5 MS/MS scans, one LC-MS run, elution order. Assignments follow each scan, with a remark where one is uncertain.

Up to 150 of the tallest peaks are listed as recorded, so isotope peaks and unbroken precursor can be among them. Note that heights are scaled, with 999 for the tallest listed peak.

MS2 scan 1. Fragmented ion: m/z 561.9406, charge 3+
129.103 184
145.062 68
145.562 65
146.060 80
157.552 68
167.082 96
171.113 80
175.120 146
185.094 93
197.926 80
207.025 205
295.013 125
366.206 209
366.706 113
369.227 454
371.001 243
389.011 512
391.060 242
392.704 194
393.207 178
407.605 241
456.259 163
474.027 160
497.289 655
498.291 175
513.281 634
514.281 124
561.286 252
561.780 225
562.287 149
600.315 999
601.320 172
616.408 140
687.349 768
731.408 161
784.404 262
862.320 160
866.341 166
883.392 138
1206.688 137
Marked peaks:
600.315: y6
687.349: y7
513.281: y5
369.227: y3
784.404: y8
392.704: y8^2
393.207: y8^2 13C
601.320: y6 13C
456.259: y4
175.120: y1
883.392: b8-NH3
514.281: y5 13C
167.082: int(PS-H2O)
185.094: int(PS)
145.062: int(SG)
Proposed peptide: QN[Deamidated]GKLEDNPSSGSPPR
ID confidence: leaning, 80%
Also possible: QNGKLEDN[Deamidated]PSSGSPPR (doubtful, 5%)
The site of the modification is ambiguous.

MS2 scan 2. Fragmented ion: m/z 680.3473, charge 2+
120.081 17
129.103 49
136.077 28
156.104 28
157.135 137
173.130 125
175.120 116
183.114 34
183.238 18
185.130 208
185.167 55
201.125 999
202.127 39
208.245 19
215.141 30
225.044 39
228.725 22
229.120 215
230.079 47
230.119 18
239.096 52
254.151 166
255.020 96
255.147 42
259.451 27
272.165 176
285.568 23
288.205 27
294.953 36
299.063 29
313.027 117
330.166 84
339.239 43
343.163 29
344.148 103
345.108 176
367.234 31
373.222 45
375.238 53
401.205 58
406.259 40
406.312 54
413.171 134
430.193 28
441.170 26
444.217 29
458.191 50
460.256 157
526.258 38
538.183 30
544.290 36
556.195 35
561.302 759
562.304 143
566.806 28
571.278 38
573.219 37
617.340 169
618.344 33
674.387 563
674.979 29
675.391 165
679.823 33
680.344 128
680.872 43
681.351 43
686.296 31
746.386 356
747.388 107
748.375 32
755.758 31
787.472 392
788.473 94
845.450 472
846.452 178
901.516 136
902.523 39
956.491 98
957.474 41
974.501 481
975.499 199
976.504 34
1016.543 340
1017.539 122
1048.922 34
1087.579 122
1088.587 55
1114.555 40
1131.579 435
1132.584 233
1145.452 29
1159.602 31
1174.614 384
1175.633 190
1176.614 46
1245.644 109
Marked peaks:
201.125: a2
561.302: y5
674.387: y6
1131.579: y10
787.472: y7
1016.543: y9
1132.584: y10 13C
229.120: b2
345.108: int(DN[Deamidated]N)
675.391: y6 13C
460.256: y4
562.304: y5 13C
901.516: y8
680.344: parent^2
1017.539: y9 13C
175.120: y1
344.148: b3
788.473: y7 13C
458.191: int(IDN[Deamidated]N)
230.079: int(N[Deamidated]N)
373.222: y3
255.147: y2-NH3
1114.555: y10-NH3
902.523: y8 13C
202.127: a2 13C
573.219: b5
556.195: b5-NH3
215.141: int(IT)
343.163: int(N[Deamidated]NL)
Proposed peptide: DIDN[Deamidated]NLITSTPR
ID confidence: leaning, 80%
Also possible: DIDNN[Deamidated]LITSTPR (doubtful, 15%)
The site of the modification is ambiguous.

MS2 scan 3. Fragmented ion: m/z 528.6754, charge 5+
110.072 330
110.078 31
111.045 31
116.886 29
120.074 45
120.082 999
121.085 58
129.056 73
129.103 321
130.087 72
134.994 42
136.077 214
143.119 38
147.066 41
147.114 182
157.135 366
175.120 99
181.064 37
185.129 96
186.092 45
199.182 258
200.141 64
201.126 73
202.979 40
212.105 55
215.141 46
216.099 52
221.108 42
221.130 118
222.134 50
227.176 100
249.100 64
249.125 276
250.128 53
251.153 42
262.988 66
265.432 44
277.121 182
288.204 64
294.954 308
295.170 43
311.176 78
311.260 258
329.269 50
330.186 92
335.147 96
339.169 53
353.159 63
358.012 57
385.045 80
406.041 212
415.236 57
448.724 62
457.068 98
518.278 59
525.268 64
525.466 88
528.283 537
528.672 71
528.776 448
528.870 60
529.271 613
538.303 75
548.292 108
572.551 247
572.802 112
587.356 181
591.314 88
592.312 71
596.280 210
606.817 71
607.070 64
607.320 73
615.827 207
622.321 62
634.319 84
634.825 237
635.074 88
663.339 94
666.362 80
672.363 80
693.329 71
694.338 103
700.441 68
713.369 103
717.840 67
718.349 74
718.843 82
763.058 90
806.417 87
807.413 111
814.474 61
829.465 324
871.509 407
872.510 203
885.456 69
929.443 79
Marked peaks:
120.082: Imm-F
829.465: b7-H2O
136.077: Imm-Y
175.120: y1
311.176: b3-NH3
288.204: y2
121.085: Imm-F 13C
415.236: b4
Proposed peptide: KQASIYRDENDDFQVEKKRIR via the M+1 peak
ID confidence: doubtful, 20%
Also possible: KQASIYRDEN[Deamidated]DDFQVEKKRIR (doubtful, 15%); KQASIYRDENDDFQ[Deamidated]VEKKRIR (doubtful, 15%); KQ[Deamidated]ASIYRDENDDFQVEKKRIR (doubtful, 10%)

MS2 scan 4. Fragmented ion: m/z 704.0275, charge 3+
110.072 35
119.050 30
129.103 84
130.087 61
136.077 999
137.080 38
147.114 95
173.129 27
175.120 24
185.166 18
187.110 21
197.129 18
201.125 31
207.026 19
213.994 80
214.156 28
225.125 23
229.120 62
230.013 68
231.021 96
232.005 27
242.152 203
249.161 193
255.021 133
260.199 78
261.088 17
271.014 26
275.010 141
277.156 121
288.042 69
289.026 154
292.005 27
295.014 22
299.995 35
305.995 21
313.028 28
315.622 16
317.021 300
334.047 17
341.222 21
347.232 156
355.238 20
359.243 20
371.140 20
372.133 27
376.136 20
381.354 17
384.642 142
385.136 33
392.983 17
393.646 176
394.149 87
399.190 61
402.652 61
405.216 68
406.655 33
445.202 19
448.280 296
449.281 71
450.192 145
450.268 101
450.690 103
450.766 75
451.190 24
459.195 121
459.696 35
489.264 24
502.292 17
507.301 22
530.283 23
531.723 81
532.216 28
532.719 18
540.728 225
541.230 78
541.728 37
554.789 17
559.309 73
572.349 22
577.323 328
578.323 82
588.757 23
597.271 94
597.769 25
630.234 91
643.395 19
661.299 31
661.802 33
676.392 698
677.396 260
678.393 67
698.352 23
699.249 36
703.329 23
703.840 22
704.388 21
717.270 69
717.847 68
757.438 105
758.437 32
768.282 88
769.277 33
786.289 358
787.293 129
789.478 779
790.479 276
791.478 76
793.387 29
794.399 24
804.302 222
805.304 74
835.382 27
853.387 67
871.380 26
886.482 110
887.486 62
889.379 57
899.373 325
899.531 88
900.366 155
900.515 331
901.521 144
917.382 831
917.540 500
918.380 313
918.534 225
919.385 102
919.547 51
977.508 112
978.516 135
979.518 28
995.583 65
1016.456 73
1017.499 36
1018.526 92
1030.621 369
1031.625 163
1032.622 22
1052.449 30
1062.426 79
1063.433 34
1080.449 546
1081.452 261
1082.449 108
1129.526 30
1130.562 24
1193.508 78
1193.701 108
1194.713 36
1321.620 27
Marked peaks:
136.077: Imm-Y
917.382: b9
789.478: y7
676.392: y6
1080.449: b10
917.540: y8
1030.621: y9
786.289: b8-H2O
900.515: y8-NH3
577.323: y5
899.373: b9-H2O
918.380: b9 13C
448.280: y4
790.479: y7 13C
1081.452: b10 13C
677.396: y6 13C
540.728: b10^2
804.302: b8
242.152: int(LQ)
249.161: int(LY-CO)
393.646: b8-H2O^2
1031.625: y9 13C
347.232: y3
450.192: b9-H2O^2
901.521: y8-NH3 13C
787.293: b8-H2O 13C
459.195: b9^2
277.156: int(LY)
1082.449: b10 13C2
450.690: b9-H2O^2 13C
919.385: b9 13C2
450.268: y8-H2O^2
147.114: y1
597.271: b11^2
630.234: b6
899.531: y8-H2O
394.149: b8-H2O^2 13C
129.103: y1-H2O
578.323: y5 13C
531.723: b10-H2O^2
541.230: b10^2 13C
260.199: y2
791.478: y7 13C2
450.766: y8-H2O^2 13C
805.304: b8 13C
1016.456: b10-CH4SO
559.309: y5-H2O
449.281: y4 13C
717.270: b7
405.216: int(YLQ)
717.847: b13^2
853.387: b9-CH4SO
678.393: y6 13C2
229.120: int(VE)
402.652: b8^2
130.087: y1-NH3
137.080: Imm-Y 13C
541.728: b10^2 13C2
699.249: b7-H2O
459.696: b9^2 13C
110.072: Imm-H
661.802: b12^2 13C
201.125: int(SL)
661.299: b12^2
1052.449: a10
214.156: int(LQ-CO)
532.216: b10-NH3^2
372.133: b3
173.129: int(SL-CO)
597.769: b11^2 13C
451.190: b9-H2O^2 13C2
698.352: parent-NH3^3
588.757: b11-NH3^2
507.301: y9-NH3^2
1032.622: y9 13C2
341.222: int(QLV)
355.238: int(LQL)
532.719: b10-NH3^2 13C
315.622: b6^2
Proposed peptide: M[Oxidation]SHGSNSSLYLQLVETSLK
ID confidence: confident, 99%
Also possible: n/a
Mods: oxidation on M1 | Mass error: +9.2 ppm

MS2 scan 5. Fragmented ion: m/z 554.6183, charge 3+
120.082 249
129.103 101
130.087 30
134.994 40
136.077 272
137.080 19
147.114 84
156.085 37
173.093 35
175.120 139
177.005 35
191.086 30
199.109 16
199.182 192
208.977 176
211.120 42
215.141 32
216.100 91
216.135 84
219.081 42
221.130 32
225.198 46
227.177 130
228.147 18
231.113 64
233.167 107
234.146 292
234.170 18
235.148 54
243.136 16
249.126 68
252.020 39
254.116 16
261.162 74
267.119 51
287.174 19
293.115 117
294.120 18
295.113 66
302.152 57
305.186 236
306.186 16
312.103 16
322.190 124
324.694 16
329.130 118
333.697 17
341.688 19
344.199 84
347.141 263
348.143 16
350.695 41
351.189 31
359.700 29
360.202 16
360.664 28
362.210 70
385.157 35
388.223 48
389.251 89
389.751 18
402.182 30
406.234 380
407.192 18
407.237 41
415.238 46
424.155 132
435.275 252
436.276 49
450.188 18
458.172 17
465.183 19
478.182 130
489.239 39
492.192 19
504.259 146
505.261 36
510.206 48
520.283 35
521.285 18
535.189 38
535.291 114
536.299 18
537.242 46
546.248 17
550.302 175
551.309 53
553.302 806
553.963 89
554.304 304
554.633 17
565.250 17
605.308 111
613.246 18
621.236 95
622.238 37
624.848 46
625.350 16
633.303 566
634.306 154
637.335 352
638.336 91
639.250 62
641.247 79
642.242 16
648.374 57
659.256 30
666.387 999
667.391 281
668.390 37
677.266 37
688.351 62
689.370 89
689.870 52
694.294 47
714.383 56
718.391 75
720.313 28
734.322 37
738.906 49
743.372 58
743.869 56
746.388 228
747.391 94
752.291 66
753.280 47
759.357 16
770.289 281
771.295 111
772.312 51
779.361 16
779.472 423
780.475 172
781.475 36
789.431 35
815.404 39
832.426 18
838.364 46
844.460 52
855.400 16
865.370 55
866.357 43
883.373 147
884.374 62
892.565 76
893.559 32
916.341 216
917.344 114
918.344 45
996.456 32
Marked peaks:
666.387: y6
779.472: y7
406.234: y4
234.146: y2
770.289: b6
667.391: y6 13C
136.077: Imm-Y
347.141: b3
120.082: Imm-F
305.186: y3
199.182: int(II-CO)
780.475: y7 13C
883.373: b7
424.155: int(MYE)
478.182: b4
227.177: int(II)
329.130: b3-H2O
293.115: int(YE)
535.291: y5-H2O
771.295: b6 13C
233.167: int(LF-CO)
129.103: y1-H2O
216.100: int(SQ)
147.114: y1
216.135: y2-H2O
344.199: int(LFT-H2O)
641.247: b5
892.565: y8
261.162: int(LF)
362.210: int(LFT)
249.126: int(FT)
295.113: int(MY)
231.113: int(FT-H2O)
884.374: b7 13C
648.374: y6-H2O
865.370: b7-H2O
235.148: y2 13C
267.119: int(MY-CO)
510.206: int(SQMY)
388.223: y4-H2O
537.242: int(MYEI)
219.081: b2
407.237: y4 13C
668.390: y6 13C2
781.475: y7 13C2
173.093: int(TA)
221.130: int(FT-CO)
996.456: b8
215.141: int(EI-CO)
191.086: a2
130.087: y1-NH3
287.174: y3-H2O
137.080: Imm-Y 13C
234.170: int(LF-CO) 13C
294.120: int(YE) 13C
536.299: y5-H2O 13C
407.192: int(FTAS)
450.188: a4
333.697: y6^2
243.136: int(EI)
348.143: b3 13C
324.694: y6-H2O^2
Proposed peptide: MSQMYEIILFTASK
ID confidence: confident, 99%
Also possible: n/a
Mods: none | Mass error: +7.6 ppm

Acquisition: The sample was obtained from Homo sapiens. Digestion enzyme: trypsin. For these spectra the fragmentation method was HCD.